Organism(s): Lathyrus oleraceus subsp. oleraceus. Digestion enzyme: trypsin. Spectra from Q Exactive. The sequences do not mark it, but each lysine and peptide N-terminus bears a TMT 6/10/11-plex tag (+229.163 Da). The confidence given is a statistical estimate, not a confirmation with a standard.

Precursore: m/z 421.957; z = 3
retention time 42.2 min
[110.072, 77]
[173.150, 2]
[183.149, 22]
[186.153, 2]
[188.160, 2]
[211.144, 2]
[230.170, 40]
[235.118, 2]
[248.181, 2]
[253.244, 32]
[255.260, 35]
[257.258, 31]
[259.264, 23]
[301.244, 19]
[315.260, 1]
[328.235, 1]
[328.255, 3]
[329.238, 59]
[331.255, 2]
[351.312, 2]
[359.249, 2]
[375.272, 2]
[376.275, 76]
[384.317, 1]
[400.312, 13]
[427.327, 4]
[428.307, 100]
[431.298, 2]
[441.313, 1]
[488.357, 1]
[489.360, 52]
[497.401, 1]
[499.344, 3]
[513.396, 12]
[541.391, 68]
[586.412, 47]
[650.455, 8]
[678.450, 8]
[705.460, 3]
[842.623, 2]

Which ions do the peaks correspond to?
* 376.28 = y1 +K
* 489.36 = y2 +I
* 586.41 = y3 +P
* 329.24 = b1 +V
* 428.31 = b2 +V
* 541.39 = b3 +L
* 678.45 = b4 +H
* 359.25 = y1-NH3
* 705.46 = y4-H2O
* 301.24 = a1
* 400.31 = a2
* 513.40 = a3
* 650.46 = a4
* 183.15 = PI-CO internal
* 211.14 = PI internal
* 235.12 = HP internal
* 110.07 = imm. H
* 230.17 = tag ion

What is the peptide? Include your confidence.
1) VVLHPIK (secure)

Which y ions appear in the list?
y1, y2 and y3.

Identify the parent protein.
Ferritin-1, chloroplastic (P19975, Pisum sativum), residues 151 to 157; it is shared, with other genes numbering 1.

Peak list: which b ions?
b1, b2, b3 and b4.

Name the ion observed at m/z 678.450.
The identity of the m/z 678.450 peak is b4: the first 4 residues (VVLH), charge 1+.